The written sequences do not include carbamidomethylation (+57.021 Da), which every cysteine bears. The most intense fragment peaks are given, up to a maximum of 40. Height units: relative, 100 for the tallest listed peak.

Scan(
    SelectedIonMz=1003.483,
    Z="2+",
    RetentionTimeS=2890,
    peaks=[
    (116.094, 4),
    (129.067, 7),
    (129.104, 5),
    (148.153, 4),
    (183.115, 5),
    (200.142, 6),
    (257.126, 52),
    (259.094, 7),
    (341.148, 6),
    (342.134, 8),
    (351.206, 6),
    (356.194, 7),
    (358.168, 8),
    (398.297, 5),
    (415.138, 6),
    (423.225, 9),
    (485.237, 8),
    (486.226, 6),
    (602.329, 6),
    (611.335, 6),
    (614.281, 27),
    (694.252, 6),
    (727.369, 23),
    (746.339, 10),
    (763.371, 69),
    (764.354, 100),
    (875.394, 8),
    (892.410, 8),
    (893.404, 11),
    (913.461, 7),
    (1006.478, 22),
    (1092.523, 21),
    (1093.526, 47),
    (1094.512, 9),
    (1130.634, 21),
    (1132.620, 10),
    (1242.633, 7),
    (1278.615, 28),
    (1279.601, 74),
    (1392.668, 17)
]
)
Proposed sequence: GAQVEEIWSLEPEN[Deamidated]FEK (confidence 0.99)
Modified residues: deamidation on N14
Theoretical neutral mass: 2004.9317 Da
Cleavages seen: 11 of 16
Protein: Ubiquitin carboxyl-terminal hydrolase isozyme L5 (UCHL5, Q9Y5K5)
Position in protein: 29-45
Neutral mass: 2004.951 Da
Residues the ladder does not order: G1-A2, P12-N14, F15-K17
Labelled peaks: {"423.225": "y3", "764.354": "y6", "893.404": "y7", "1006.478": "y8", "1093.526": "y9", "1279.601": "y10", "1392.668": "y11", "129.067": "b2", "257.126": "b3", "356.194": "b4", "485.237": "b5", "614.281": "b6", "727.369": "b7", "913.461": "b8", "129.104": "y1-H2O", "746.339": "y6-H2O", "875.394": "y7-H2O", "259.094": "internal EE", "342.134": "internal PEN[Deamidated]"}

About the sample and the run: Organism of origin: Homo sapiens. The proteins had been digested by trypsin. Method used for fragmentation: HCD.